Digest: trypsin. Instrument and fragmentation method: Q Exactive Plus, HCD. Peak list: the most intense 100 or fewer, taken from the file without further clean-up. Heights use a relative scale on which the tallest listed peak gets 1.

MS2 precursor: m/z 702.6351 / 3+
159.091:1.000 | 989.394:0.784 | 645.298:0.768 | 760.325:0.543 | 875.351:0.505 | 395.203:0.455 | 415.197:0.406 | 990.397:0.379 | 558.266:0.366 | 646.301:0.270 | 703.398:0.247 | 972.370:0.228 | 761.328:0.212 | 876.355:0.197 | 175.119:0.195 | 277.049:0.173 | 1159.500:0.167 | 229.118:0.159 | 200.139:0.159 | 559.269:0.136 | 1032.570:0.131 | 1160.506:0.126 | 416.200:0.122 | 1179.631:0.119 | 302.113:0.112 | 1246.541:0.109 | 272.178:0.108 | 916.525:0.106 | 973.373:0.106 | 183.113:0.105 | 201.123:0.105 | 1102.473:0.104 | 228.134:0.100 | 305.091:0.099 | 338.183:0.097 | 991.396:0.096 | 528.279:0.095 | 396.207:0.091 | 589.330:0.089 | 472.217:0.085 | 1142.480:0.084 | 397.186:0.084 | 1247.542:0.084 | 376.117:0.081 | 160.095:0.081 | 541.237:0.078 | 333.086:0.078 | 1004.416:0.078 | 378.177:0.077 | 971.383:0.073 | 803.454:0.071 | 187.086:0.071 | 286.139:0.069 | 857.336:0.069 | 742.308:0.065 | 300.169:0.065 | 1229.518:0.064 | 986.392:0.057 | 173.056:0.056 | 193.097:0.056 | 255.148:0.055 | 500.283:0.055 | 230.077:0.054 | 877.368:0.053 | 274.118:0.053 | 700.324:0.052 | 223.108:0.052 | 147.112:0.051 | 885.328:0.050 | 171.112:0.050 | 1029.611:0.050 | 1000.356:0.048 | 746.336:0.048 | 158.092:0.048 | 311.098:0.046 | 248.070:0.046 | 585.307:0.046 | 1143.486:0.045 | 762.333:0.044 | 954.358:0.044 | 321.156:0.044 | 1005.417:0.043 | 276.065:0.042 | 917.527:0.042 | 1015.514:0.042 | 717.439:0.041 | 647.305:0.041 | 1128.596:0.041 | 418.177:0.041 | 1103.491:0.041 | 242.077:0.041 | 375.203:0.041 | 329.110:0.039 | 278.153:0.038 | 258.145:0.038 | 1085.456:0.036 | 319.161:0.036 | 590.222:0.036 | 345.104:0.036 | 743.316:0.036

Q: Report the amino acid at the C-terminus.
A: Arginine, i.e. R.

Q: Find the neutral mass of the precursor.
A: 2104.883 Da [(m/z − 1.00728) × 3].

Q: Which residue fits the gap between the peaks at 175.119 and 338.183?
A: Between the peaks lies a gap of 163.064, matching tyrosine (Y), for which the residue mass is 163.063.

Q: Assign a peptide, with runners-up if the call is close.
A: LDWLGN(+0.98)C(+57.02)SGLNDDSYGYR 98%

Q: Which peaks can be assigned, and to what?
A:
* 175.119 = y(1)
* 338.183 = y(2)
* 395.203 = y(3)
* 558.266 = y(4)
* 645.298 = y(5)
* 760.325 = y(6)
* 875.351 = y(7)
* 989.394 = y(8)
* 1102.473 = y(9)
* 1159.500 = y(10)
* 1246.541 = y(11)
* 229.118 = b(2)
* 415.197 = b(3)
* 528.279 = b(4)
* 585.307 = b(5)
* 700.324 = b(6)
* 1004.416 = b(9)
* 158.092 = y(1)-NH3
* 321.156 = y(2)-NH3
* 378.177 = y(3)-NH3
* 541.237 = y(4)-NH3
* 742.308 = y(6)-H2O
* 857.336 = y(7)-H2O
* 971.383 = y(8)-H2O
* 972.370 = y(8)-NH3
* 1085.456 = y(9)-NH3
* 1142.480 = y(10)-NH3
* 397.186 = b(3)-H2O
* 201.123 = a(2)
* 500.283 = a(4)
* 171.112 = internal LG
* 173.056 = internal GN(+0.98)
* 200.139 = internal LN-CO
* 228.134 = internal LN
* 230.077 = internal ND
* 248.070 = internal C(+57.02)S
* 258.145 = internal SGL
* 274.118 = internal DW-CO
* 276.065 = internal N(+0.98)C(+57.02)
* 286.139 = internal LGN(+0.98)
* 300.169 = internal WL
* 302.113 = internal DW
* 305.091 = internal C(+57.02)SG
* 333.086 = internal GN(+0.98)C(+57.02)
* 345.104 = internal NDD
* 418.177 = internal C(+57.02)SGL
* 472.217 = internal DWLG
* 159.091 = immonium W
* 160.095 = immonium W 13C
* 396.207 = y(3) 13C
* 416.200 = b(3) 13C
* 559.269 = y(4) 13C
* 646.301 = y(5) 13C
* 647.305 = y(5) 13C2
* 743.316 = y(6)-H2O 13C
* 761.328 = y(6) 13C
* 762.333 = y(6) 13C2
* 876.355 = y(7) 13C
* 973.373 = y(8)-NH3 13C
* 990.397 = y(8) 13C
* 991.396 = y(8) 13C2
* 1005.417 = b(9) 13C
* 1143.486 = y(10)-NH3 13C
* 1160.506 = y(10) 13C
* 1247.542 = y(11) 13C